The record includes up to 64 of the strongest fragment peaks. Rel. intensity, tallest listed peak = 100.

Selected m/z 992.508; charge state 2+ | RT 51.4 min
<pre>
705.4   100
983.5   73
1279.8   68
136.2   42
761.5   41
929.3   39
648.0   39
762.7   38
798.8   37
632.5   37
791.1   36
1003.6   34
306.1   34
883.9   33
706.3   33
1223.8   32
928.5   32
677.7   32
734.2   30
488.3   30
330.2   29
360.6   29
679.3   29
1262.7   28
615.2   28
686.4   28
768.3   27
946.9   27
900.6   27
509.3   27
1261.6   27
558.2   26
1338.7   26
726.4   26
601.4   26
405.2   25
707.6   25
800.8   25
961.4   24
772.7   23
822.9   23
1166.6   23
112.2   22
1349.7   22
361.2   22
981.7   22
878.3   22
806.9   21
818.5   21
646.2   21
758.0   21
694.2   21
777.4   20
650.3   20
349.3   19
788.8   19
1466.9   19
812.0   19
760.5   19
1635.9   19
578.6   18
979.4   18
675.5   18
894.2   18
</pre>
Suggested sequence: LAGFEKDGYGKLPVC(cam)MAK, 0.99
Elemental formula: C89H142N22O25S2; Calculated monoisotopic mass: 1982.9958 Da; Matched intensity: 42%; Bond coverage: 10 of 17; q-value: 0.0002; Protein: Formate--tetrahydrofolate ligase (fhs, A9VZT0); Residues: 472-489; Species: Methylorubrum extorquens; Precursor neutral mass: 1983.001 Da
Labelled peaks: {"136.2": "immonium Y", "349.3": "y3", "361.2": "a4", "509.3": "y4", "705.4": "y6", "706.3": "y6 isotope", "734.2": "y13^2", "761.5": "b7", "798.8": "y14^2", "818.5": "b8 or y7", "883.9": "b16^2", "900.6": "y16^2", "981.7": "b9", "983.5": "p-18^2", "1003.6": "y9", "1166.6": "b11 or y10", "1223.8": "y11", "1262.7": "b12-17", "1279.8": "b12", "1338.7": "y12", "1466.9": "y13", "1635.9": "b15"}

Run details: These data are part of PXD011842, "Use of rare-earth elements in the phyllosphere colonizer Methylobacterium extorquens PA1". Organism: Methylorubrum extorquens PA1. Recorded for this sample: strain: PA1; material: bacterial cells. The proteins underwent trypsin digestion. MS/MS on Orbitrap Fusion, fragmentation by HCD. Low-resolution MS/MS; allow 0.5 m/z on fragment masses.